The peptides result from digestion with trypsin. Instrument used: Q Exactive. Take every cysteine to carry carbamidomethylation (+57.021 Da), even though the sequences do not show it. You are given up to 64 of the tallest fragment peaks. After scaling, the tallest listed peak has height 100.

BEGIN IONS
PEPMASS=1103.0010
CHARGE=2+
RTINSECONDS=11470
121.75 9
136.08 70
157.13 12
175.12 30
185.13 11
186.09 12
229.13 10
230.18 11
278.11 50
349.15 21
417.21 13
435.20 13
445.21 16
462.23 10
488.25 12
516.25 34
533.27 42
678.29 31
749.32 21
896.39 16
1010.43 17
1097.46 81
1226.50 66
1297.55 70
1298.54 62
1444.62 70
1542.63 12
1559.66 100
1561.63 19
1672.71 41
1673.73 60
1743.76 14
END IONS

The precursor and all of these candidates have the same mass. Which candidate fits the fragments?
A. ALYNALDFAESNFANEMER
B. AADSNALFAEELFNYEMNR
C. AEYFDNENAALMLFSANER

ALYNALDFAESNFANEMER, choice A.

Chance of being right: 0.99
Matched peaks: 175.12 -> y1 | 435.20 -> y3 | 678.29 -> y5 | 749.32 -> y6 | 896.39 -> y7 | 1010.43 -> y8 | 1097.46 -> y9 | 1226.50 -> y10 | 1297.55 -> y11 | 1444.62 -> y12 | 1559.66 -> y13 | 1672.71 -> y14 | 1743.76 -> y15 | 185.13 -> b2 | 462.23 -> b4 | 533.27 -> b5 | 1542.63 -> y13-17 | 445.21 -> b4-17 | 516.25 -> b5-17 | 157.13 -> a2 | 186.09 -> NA internal | 278.11 -> YN internal | 349.15 -> YNA internal | 136.08 -> Y immonium | 1673.73 -> y14 M+1